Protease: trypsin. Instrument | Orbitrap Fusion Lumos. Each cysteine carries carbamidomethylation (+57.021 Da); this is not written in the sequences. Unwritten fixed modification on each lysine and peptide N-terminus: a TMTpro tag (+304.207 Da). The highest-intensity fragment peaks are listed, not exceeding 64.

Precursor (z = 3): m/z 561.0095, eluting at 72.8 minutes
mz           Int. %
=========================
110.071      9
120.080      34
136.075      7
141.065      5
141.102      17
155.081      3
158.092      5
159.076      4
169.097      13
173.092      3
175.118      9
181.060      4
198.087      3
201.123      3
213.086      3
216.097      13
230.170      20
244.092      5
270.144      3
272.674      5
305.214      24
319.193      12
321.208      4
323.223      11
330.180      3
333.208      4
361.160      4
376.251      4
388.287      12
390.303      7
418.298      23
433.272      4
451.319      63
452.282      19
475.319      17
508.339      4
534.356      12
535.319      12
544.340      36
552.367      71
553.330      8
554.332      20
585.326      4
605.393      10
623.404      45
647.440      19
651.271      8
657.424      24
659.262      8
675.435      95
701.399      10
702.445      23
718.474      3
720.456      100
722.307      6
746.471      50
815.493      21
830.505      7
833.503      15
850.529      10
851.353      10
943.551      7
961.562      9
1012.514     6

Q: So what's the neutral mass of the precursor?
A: First m/z − 1.00728, then × 3: 1680.007 Da.

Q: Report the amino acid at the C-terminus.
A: The residue is lysine (K).

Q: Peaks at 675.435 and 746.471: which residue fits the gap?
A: The residue mass of alanine (A) is 71.037, which matches the gap of 71.036.

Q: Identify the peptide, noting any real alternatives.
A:
- LGSLASQPATK	0.99

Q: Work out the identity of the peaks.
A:
* 451.319 = y1+ +K
* 552.367 = y2+ +T
* 623.404 = y3+ +A
* 720.456 = y4+ +P
* 418.298 = b1+ +L
* 475.319 = b2+ +G
* 675.435 = b4+ +SL
* 746.471 = b5+ +A
* 833.503 = b6+ +S
* 961.562 = b7+ +Q
* 605.393 = y3-H2O+
* 702.445 = y4-H2O+
* 830.505 = y5-H2O+
* 544.340 = b3-H2O+
* 657.424 = b4-H2O+
* 815.493 = b6-H2O+
* 943.551 = b7-H2O+
* 390.303 = a1+
* 534.356 = a3+
* 647.440 = a4+
* 718.474 = a5+
* 141.065 = int. AS-H2O
* 141.102 = int. PA-CO
* 155.081 = int. AT-H2O
* 159.076 = int. AS
* 169.097 = int. PA
* 173.092 = int. AT
* 198.087 = int. SQ-H2O
* 201.123 = int. SL
* 216.097 = int. SQ
* 270.144 = int. PAT
* 305.214 = whole tag